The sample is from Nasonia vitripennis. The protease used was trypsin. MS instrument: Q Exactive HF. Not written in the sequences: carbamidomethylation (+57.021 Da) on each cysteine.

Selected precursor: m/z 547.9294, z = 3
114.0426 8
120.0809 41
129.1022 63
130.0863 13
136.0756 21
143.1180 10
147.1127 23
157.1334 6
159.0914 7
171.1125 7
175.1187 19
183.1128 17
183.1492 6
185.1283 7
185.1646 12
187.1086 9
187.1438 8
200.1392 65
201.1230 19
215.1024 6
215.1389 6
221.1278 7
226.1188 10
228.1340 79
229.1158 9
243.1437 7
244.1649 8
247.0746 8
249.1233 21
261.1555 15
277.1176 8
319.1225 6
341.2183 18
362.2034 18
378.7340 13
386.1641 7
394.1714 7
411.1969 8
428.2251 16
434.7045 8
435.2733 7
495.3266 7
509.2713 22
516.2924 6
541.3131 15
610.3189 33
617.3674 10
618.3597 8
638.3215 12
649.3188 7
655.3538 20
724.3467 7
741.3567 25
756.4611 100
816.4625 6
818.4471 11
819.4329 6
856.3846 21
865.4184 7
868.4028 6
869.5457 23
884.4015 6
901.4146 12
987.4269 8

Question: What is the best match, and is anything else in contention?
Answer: {"KNGQINMDMTFTNK": "99%"}

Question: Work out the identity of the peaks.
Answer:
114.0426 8 n/a
120.0809 41 Imm-F
129.1022 63 y1-H2O
130.0863 13 y1-NH3
136.0756 21 n/a
143.1180 10 n/a
147.1127 23 y1
157.1334 6 n/a
159.0914 7 n/a
171.1125 7 n/a
175.1187 19 n/a
183.1128 17 n/a
183.1492 6 n/a
185.1283 7 n/a
185.1646 12 n/a
187.1086 9 n/a
187.1438 8 n/a
200.1392 65 n/a
201.1230 19 n/a
215.1024 6 n/a
215.1389 6 n/a
221.1278 7 n/a
226.1188 10 b2-NH3
228.1340 79 n/a
229.1158 9 n/a
243.1437 7 b2
244.1649 8 n/a
247.0746 8 n/a
249.1233 21 n/a
261.1555 15 y2
277.1176 8 n/a
319.1225 6 n/a
341.2183 18 n/a
362.2034 18 y3
378.7340 13 n/a
386.1641 7 n/a
394.1714 7 n/a
411.1969 8 b4-NH3
428.2251 16 b4
434.7045 8 n/a
435.2733 7 n/a
495.3266 7 n/a
509.2713 22 y4
516.2924 6 n/a
541.3131 15 b5
610.3189 33 y5
617.3674 10 n/a
618.3597 8 n/a
638.3215 12 b6-NH3
649.3188 7 n/a
655.3538 20 b6
724.3467 7 n/a
741.3567 25 y6
756.4611 100 n/a
816.4625 6 n/a
818.4471 11 n/a
819.4329 6 n/a
856.3846 21 y7
865.4184 7 n/a
868.4028 6 n/a
869.5457 23 n/a
884.4015 6 n/a
901.4146 12 b8
987.4269 8 y8